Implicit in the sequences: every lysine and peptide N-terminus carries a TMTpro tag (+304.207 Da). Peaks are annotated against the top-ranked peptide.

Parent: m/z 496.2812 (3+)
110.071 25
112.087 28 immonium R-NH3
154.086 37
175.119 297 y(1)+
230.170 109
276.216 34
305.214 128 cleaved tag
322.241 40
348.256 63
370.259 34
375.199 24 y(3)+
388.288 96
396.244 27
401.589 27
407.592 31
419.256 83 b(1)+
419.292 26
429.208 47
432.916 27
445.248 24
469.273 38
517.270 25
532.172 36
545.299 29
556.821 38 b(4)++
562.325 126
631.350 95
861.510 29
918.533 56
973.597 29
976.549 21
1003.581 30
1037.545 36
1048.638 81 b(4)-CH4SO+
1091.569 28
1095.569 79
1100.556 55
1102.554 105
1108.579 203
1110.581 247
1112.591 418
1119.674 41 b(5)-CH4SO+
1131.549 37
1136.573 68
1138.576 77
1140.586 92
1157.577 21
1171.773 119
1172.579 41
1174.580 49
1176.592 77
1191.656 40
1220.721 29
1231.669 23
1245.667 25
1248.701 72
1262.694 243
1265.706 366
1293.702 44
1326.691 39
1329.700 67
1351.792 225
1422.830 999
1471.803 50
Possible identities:
* NM(+15.99)NKAER [probable, 90%]
Monoisotopic mass: 1485.8219 Da
Bond coverage: 3 of 6
Taxon: Mus musculus
Stretches of unproven order: M2-K4, A5-E6

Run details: The sample comes from Mus musculus. The sample: strain: C57BL/6J; genotype: wild type; mixed in run: ages 6, 15, 24 and 30 months. The enzyme used for digestion was trypsin. The experiment used Orbitrap Fusion Lumos as its mass spectrometer.